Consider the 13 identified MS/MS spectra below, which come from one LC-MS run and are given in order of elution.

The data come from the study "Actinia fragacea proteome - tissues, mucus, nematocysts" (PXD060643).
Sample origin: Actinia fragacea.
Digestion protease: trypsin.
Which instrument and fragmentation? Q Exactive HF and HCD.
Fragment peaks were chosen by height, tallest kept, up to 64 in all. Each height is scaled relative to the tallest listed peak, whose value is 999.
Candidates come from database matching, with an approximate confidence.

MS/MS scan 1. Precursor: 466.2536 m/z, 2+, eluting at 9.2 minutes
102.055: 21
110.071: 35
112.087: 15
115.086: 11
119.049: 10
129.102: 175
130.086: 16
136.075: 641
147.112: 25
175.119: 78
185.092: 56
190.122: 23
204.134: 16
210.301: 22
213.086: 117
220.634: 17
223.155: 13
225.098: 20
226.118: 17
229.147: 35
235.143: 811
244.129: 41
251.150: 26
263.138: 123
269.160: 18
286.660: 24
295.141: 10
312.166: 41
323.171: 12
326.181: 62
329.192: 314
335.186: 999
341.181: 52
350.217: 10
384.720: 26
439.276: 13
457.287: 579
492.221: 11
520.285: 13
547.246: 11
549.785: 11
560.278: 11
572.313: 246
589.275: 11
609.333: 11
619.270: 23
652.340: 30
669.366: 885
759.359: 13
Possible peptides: {"YVPDKPGR": "almost certain, 99%"}
Molecular formula: C42H66N12O12
Precursor error: +0.4 ppm
Cleavages seen: 6 of 7
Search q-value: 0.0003
Protein match: Filamin-A-like (LOC116305872, A0A6P8IWE9)
Position in protein: 1387-1394
Neutral mass: 930.493 Da
Order not fixed by the main ion series: P6-G7
What each peak is:
imm(R-NH3): 112.087
imm(Y): 136.075
y1: 175.119
int(PD-CO): 185.092
int(PD): 213.086
y4-NH3++: 220.634
y4++: 229.147
a2: 235.143
int(DK): 244.129
b2: 263.138
y5++: 286.660
y3-NH3: 312.166
y6-H2O++: 326.181
y3: 329.192
y6++: 335.186
int(PDK): 341.181
y7++: 384.720
y4-H2O: 439.276
y4: 457.287
y5: 572.313
y6-NH3: 652.340
y6: 669.366

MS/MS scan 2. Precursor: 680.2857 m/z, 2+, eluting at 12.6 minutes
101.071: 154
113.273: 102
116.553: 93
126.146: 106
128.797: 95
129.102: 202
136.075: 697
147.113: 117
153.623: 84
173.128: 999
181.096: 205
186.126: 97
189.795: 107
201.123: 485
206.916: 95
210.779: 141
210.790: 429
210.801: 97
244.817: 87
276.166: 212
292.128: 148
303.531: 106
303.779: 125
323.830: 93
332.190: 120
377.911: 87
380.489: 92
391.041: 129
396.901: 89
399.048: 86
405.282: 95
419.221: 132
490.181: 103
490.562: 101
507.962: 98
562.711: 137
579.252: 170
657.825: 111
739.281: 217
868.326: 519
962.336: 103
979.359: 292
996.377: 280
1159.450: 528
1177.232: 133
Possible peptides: {"TVYQEC[Carbamidomethyl]C[Carbamidomethyl]SGQK": "almost certain, 99%"}
Molecular formula: C54H86N16O21S2
Precursor error: -1.9 ppm
Cleavages seen: 8 of 10
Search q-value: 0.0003
Protein match: Fibulin-1-like (LOC116290614, A0A6P8HD15)
Position in protein: 148-158
Neutral mass: 1358.557 Da
Order not fixed by the main ion series: T1-V2, G9-Q10
What each peak is:
imm(Q): 101.071
y1-H2O: 129.102
imm(Y): 136.075
y1: 147.113
a2: 173.128
b2: 201.123
int(YQ): 292.128
y3: 332.190
y4: 419.221
y8-NH3++: 490.181
y5: 579.252
y6: 739.281
y7: 868.326
y8-NH3: 979.359
y8: 996.377
y9: 1159.450

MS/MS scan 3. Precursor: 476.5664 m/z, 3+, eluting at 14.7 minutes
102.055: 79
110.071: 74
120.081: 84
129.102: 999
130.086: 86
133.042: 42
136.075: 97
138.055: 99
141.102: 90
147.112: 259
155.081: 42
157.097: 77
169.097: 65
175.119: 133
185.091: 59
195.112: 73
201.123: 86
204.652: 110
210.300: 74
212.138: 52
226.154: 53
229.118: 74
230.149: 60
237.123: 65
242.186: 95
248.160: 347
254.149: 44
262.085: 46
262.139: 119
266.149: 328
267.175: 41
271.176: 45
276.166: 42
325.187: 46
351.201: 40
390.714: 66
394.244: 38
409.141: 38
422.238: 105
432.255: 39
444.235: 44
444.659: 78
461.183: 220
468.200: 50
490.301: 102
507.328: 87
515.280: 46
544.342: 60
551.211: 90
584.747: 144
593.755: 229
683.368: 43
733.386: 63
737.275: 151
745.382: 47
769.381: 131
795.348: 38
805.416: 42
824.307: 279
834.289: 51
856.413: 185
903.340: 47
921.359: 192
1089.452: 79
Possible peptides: {"LKPPAPSGEC[Carbamidomethyl]EDK": "almost certain, 99%"}
Molecular formula: C60H98N16O22S
Precursor error: +0.8 ppm
Cleavages seen: 8 of 12
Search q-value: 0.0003
Protein match: Uncharacterized protein LOC116297886 (LOC116297886, A0A6P8I2N1)
Position in protein: 88-100
Neutral mass: 1426.677 Da
Order not fixed by the main ion series: L1-K2, P4-A5, G8-E9, C10-E11
What each peak is:
imm(E): 102.055
y1-H2O: 129.102
y1-NH3: 130.086
imm(C(cam)): 133.042
y1: 147.112
b2: 242.186
y2: 262.139
int(PPA): 266.149
int(KPPA): 394.244
y8++: 461.183
b5-NH3: 490.301
b5: 507.328
y4: 551.211
y11-H2O++: 584.747
y11++: 593.755
y6: 737.275
y7: 824.307
y8-H2O: 903.340
y8: 921.359
y10: 1089.452

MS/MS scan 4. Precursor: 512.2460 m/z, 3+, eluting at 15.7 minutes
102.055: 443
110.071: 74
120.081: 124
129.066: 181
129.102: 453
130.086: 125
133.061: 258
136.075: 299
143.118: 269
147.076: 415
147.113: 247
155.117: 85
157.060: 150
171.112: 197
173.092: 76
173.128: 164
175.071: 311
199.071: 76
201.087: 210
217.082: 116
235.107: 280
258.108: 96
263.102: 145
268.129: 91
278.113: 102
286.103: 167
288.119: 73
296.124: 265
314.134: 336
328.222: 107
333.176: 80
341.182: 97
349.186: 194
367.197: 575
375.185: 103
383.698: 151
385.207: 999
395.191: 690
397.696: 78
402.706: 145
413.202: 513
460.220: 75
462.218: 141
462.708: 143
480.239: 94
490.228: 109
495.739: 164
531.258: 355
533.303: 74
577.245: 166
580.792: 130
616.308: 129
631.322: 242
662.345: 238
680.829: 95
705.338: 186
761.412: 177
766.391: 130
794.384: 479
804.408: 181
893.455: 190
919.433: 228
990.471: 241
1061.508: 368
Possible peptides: {"SSEAVAADVKDEGEK": "almost certain, 99%"}
Molecular formula: C62H103N17O28
Precursor error: +0.2 ppm
Cleavages seen: 12 of 14
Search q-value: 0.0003
Protein match: Claspin-like (LOC116292010, A0A6P8HR02)
Position in protein: 190-204
Neutral mass: 1533.716 Da
Order not fixed by the main ion series: G13-E14
What each peak is:
imm(E): 102.055
y1-H2O: 129.102
y1-NH3: 130.086
a2: 147.076
y1: 147.113
b2-H2O: 157.060
b2: 175.071
int(AAD): 258.108
b3-H2O: 286.103
int(SEA): 288.119
y3: 333.176
y7++: 402.706
y8++: 460.220
y4: 462.218
y9++: 495.739
y10++: 531.258
y5: 577.245
y11++: 580.792
y12++: 616.308
y13++: 680.829
y6: 705.338
y7: 804.408
y8: 919.433
y9: 990.471
y10: 1061.508

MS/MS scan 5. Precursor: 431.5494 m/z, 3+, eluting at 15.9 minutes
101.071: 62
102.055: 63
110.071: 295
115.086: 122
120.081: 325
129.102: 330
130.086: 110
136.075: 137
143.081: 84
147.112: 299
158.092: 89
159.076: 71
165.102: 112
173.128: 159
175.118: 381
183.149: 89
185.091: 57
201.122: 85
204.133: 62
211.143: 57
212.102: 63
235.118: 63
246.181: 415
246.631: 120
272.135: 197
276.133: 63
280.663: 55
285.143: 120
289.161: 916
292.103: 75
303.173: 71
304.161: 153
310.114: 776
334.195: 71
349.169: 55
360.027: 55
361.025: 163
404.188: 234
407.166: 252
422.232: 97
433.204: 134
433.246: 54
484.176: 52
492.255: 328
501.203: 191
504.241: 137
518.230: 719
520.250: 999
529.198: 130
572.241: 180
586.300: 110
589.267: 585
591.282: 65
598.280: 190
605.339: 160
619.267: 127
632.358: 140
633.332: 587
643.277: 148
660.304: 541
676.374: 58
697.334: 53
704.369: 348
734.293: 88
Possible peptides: {"DGHPIIAANDNR": "almost certain, 99%"}
Molecular formula: C53H85N19O19
Precursor error: -0.4 ppm
Cleavages seen: 9 of 11
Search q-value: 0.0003
Protein match: receptor protein-tyrosine kinase (LOC116287949, A0A6P8H4Q2)
Position in protein: 2253-2264
Neutral mass: 1291.626 Da
Order not fixed by the main ion series: D1-H3
What each peak is:
imm(H): 110.071
int(AA-CO): 115.086
int(AA): 143.081
y1-NH3: 158.092
y1: 175.118
int(PI-CO): 183.149
int(PI): 211.143
int(HP): 235.118
y2-NH3: 272.135
y2: 289.161
b3-H2O: 292.103
b3: 310.114
y3: 404.188
b4: 407.166
a5: 492.255
y4-NH3: 501.203
y4: 518.230
b5: 520.250
y5-NH3: 572.241
y5: 589.267
a6: 605.339
b6: 633.332
y6-NH3: 643.277
y6: 660.304
a7: 676.374
b7: 704.369

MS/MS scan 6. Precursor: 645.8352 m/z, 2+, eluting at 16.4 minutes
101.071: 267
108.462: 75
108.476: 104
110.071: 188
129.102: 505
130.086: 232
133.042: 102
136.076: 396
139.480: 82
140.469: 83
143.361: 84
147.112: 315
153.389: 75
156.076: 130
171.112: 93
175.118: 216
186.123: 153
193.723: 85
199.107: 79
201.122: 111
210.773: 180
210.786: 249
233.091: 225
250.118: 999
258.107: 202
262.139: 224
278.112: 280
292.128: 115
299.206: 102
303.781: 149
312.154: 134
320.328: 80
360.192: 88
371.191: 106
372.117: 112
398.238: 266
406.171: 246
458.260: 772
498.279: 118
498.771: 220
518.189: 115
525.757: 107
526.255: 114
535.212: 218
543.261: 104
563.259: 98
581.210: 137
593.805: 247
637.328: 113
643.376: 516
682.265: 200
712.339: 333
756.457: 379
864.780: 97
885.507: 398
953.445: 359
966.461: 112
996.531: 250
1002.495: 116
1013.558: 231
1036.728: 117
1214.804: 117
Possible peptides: {"NYQEIGKPVDK": "almost certain, 99%"}
Molecular formula: C57H91N15O19
Precursor error: -4.4 ppm
Cleavages seen: 7 of 10
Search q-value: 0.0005
Protein match: Endothelin-converting enzyme homolog isoform X1 (LOC116305239, A0A6P8IYD3)
Position in protein: 562-572
Neutral mass: 1289.656 Da
Order not fixed by the main ion series: N1-Y2, G6-K7, P8-V9
What each peak is:
imm(Q): 101.071
y1-H2O: 129.102
y1-NH3: 130.086
imm(Y): 136.076
y1: 147.112
int(IG): 171.112
int(GK): 186.123
a2: 250.118
int(QE): 258.107
y2: 262.139
b2: 278.112
int(YQ): 292.128
int(IGK): 299.206
int(PVD): 312.154
int(QEI): 371.191
b3: 406.171
y4: 458.260
y9-H2O++: 498.279
y9-NH3++: 498.771
b4-NH3: 518.189
b4: 535.212
prec-NH3++: 637.328
y6: 643.376
y7: 756.457
y8: 885.507
y9-NH3: 996.531
y9: 1013.558

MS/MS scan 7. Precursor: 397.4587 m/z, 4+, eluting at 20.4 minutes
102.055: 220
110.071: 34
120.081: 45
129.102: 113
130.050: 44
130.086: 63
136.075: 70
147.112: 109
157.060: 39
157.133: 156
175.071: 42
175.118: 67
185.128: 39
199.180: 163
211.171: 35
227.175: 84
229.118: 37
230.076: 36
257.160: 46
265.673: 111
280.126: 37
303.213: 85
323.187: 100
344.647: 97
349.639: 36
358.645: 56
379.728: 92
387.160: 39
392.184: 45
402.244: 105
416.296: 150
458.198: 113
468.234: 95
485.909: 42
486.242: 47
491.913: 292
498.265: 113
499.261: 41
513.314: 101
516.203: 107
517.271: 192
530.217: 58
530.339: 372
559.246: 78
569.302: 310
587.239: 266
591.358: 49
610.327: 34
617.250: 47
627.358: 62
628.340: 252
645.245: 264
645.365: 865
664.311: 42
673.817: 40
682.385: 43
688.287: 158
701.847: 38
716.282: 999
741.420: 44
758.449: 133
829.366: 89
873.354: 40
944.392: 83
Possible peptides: {"LADRDEEIDNLRK": "almost certain, 99%"}
Molecular formula: C65H111N21O25
Precursor error: -0.2 ppm
Cleavages seen: 8 of 12
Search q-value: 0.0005
Protein match: Myosin heavy chain, striated muscle-like isoform X1 (LOC116299520, A0A6P8IE54)
Position in protein: 1566-1578
Neutral mass: 1585.806 Da
Order not fixed by the main ion series: D3-E7
What each peak is:
imm(E): 102.055
y1-H2O: 129.102
y1-NH3: 130.086
y1: 147.112
a2: 157.133
b2: 185.128
int(ID): 229.118
int(DN): 230.076
y4-NH3++: 257.160
y4++: 265.673
y2: 303.213
y5++: 323.187
y6++: 379.728
int(DRD): 387.160
y3: 416.296
int(ADRD): 458.198
y11+++: 468.234
y12+++: 491.913
int(DNLR): 499.261
y4-NH3: 513.314
int(DRDE): 516.203
int(RDEE): 530.217
y4: 530.339
y5-H2O: 627.358
y5-NH3: 628.340
y5: 645.365
y11++: 701.847
y6-NH3: 741.420
y6: 758.449
b7: 829.366

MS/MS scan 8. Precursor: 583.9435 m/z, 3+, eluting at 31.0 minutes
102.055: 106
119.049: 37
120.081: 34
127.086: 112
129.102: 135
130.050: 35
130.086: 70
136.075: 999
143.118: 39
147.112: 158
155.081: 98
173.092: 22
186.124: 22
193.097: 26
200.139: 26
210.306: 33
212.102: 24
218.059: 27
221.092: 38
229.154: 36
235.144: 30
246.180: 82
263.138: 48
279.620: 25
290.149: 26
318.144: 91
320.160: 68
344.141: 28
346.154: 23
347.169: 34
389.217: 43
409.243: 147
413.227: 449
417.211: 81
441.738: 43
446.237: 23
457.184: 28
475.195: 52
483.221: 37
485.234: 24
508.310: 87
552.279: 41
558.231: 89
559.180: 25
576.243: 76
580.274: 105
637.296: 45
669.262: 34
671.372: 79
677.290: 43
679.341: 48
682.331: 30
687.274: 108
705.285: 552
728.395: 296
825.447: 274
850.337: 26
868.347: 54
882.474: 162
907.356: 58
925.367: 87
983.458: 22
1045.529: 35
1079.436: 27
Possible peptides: {"KGC[Carbamidomethyl]ETEYGPGYVYVK": "almost certain, 99%"}
Molecular formula: C79H116N18O25S
Precursor error: +0.4 ppm
Cleavages seen: 13 of 14
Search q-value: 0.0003
Protein match: Uncharacterized protein LOC116293621 (LOC116293621, A0A6P8HKN2)
Position in protein: 152-166
Neutral mass: 1748.809 Da
Order not fixed by the main ion series: K1-G2
What each peak is:
imm(E): 102.055
int(GP-CO): 127.086
y1-H2O: 129.102
y1-NH3: 130.086
imm(Y): 136.075
y1: 147.112
int(GP): 155.081
b2: 186.124
int(YG-CO): 193.097
int(GPG): 212.102
int(GC[Carbamidomethyl]): 218.059
int(YG): 221.092
y2-NH3: 229.154
int(YV-CO): 235.144
y2: 246.180
int(YV): 263.138
b5-H2O++: 279.620
int(YGP): 318.144
int(GYV): 320.160
b6-H2O++: 344.141
b3: 346.154
y3: 409.243
y7++: 413.227
int(PGYV): 417.211
y8++: 441.738
b4-H2O: 457.184
b4: 475.195
int(GYVY): 483.221
y4: 508.310
b5-H2O: 558.231
b5: 576.243
int(PGYVY): 580.274
y5: 671.372
a6: 677.290
int(PGYVYV): 679.341
b6-H2O: 687.274
b6: 705.285
y6: 728.395
y7: 825.447
b7-H2O: 850.337
b7: 868.347
y8: 882.474
b8-H2O: 907.356
b8: 925.367
y9: 1045.529
b10: 1079.436

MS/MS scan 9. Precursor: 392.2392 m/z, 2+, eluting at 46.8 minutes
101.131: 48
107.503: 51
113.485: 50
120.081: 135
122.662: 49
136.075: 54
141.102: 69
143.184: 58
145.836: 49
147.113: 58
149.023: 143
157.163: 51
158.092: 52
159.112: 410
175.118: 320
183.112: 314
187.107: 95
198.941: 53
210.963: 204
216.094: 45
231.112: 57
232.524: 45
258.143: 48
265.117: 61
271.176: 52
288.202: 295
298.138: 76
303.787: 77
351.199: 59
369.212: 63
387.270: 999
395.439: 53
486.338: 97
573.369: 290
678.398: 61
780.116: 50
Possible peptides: {"[Gln->pyro-Glu]-QVSVVIR": "almost certain, 99%"}
Molecular formula: C35H62N10O10
Precursor error: -1.5 ppm
Cleavages seen: 5 of 6
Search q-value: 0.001
Protein match: Counting factor 60-like (LOC116299823, A0A6P8I8L1)
Position in protein: 49-55
Neutral mass: 782.464 Da
Order not fixed by the main ion series: Q1-V2
What each peak is:
y1-NH3: 158.092
int(VS-CO): 159.112
y1: 175.118
a2: 183.112
int(VS): 187.107
y2-NH3: 271.176
y2: 288.202
b3: 298.138
y3: 387.270
y4: 486.338
y5: 573.369

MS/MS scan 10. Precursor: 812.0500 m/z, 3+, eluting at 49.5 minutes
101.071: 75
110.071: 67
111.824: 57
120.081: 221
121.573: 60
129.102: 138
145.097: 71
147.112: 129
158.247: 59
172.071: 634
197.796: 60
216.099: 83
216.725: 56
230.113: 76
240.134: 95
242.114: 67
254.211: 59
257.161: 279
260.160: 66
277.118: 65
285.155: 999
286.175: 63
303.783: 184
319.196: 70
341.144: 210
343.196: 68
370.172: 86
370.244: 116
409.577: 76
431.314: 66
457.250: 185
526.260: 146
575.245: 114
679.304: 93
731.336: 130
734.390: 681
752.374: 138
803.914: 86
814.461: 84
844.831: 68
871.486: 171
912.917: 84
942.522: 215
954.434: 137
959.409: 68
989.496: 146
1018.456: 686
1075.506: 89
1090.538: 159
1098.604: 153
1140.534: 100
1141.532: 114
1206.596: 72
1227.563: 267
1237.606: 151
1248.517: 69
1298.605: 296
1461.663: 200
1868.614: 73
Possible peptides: {"GNLIPDESFYASSVSDASHGPQR": "highly likely, 90%"}
Molecular formula: C104H156N30O38
Precursor error: +3.5 ppm
Cleavages seen: 10 of 22
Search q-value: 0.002
Protein match: Coadhesin-like (LOC116307563, A0A6P8J2A1)
Position in protein: 46-68
Neutral mass: 2433.128 Da
Order not fixed by the main ion series: G1-N2, I4-D6, E7-F9, S13-V14, S15-D16, A17-H19, G20-R23
What each peak is:
imm(Q): 101.071
imm(H): 110.071
imm(F): 120.081
b2: 172.071
a3: 257.161
b3: 285.155
y4: 457.250
y14++: 731.336
y7: 752.374
y17++: 912.917
y9: 954.434
y11: 1140.534
y11 iso1: 1141.532
y12: 1227.563
y13: 1298.605
y14: 1461.663

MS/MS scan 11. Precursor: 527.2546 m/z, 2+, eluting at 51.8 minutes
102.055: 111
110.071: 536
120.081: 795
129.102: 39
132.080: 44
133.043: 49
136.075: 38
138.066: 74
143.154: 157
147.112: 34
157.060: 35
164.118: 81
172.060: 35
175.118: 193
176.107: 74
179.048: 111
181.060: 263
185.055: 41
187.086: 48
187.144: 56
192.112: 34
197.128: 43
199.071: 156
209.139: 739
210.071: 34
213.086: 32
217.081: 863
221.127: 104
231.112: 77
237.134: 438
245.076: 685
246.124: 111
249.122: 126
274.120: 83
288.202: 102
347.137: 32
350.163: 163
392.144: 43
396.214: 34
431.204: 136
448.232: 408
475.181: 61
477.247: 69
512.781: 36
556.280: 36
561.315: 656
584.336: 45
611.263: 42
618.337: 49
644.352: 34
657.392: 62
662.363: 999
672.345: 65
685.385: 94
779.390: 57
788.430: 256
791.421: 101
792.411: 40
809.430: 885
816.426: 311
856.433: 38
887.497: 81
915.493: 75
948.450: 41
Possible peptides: {"DEFTIC[Carbamidomethyl]LR": "almost certain, 99%"}
Molecular formula: C45H72N12O15S
Precursor error: -1.4 ppm
Cleavages seen: 6 of 7
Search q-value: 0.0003
Protein match: Uncharacterized protein LOC116293127 (LOC116293127, A0A6P8HN24)
Position in protein: 169-176
Neutral mass: 1052.495 Da
Order not fixed by the main ion series: D1-E2
What each peak is:
imm(E): 102.055
imm(F): 120.081
imm(C(cam)): 133.043
y1: 175.118
a2: 217.081
int(FT-CO): 221.127
int(FT-H2O): 231.112
b2: 245.076
int(IC[Carbamidomethyl]-CO): 246.124
int(FT): 249.122
int(IC[Carbamidomethyl]): 274.120
y2: 288.202
b3: 392.144
y6-H2O++: 396.214
y3-NH3: 431.204
y3: 448.232
b4-H2O: 475.181
y4: 561.315
y5-H2O: 644.352
y5: 662.363
y6-H2O: 791.421
y6-NH3: 792.411
y6: 809.430

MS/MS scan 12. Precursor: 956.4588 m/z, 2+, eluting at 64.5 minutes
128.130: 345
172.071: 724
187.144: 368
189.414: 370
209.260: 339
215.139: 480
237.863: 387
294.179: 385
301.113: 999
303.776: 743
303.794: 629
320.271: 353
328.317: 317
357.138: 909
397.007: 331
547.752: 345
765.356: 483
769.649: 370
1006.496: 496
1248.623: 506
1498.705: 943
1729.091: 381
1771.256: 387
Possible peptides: {"NGELSYEILQSVETDSK": "highly likely, 90%"}
Molecular formula: C81H130N20O33
Precursor error: -4.1 ppm
Cleavages seen: 6 of 16
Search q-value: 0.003
Protein match: Protocadherin-like protein (LOC116305383, A0A6P8IZC5)
Position in protein: 1325-1341
Neutral mass: 1910.903 Da
Order not fixed by the main ion series: N1-G2, S5-Y6, E7-I8, L9-Q10, S11-K17
What each peak is:
b2: 172.071
b3: 301.113
y7: 765.356
y9: 1006.496
y11: 1248.623
y13: 1498.705

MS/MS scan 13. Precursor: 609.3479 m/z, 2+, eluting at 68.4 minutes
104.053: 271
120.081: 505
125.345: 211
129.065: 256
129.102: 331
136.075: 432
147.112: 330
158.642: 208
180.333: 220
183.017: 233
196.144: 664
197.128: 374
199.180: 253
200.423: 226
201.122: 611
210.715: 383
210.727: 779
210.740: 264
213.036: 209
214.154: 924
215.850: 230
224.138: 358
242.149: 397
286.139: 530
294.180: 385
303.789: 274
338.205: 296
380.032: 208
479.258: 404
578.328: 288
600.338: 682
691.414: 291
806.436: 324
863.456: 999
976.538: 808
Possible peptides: {"QILGDIVNAFK": "almost certain, 99%"}
Molecular formula: C56H92N14O16
Precursor error: -0.3 ppm
Cleavages seen: 8 of 10
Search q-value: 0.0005
Protein match: Myb-like protein X (LOC116293919, A0A6P8HNM3)
Position in protein: 505-515
Neutral mass: 1216.681 Da
Order not fixed by the main ion series: Q1-I2, N8-A9
What each peak is:
imm(F): 120.081
y1-H2O: 129.102
y1: 147.112
a2: 214.154
b2-H2O: 224.138
b2: 242.149
int(LGD): 286.139
y2: 294.180
b3-NH3: 338.205
y4: 479.258
y5: 578.328
prec-H2O++: 600.338
y6: 691.414
y7: 806.436
y8: 863.456
y9: 976.538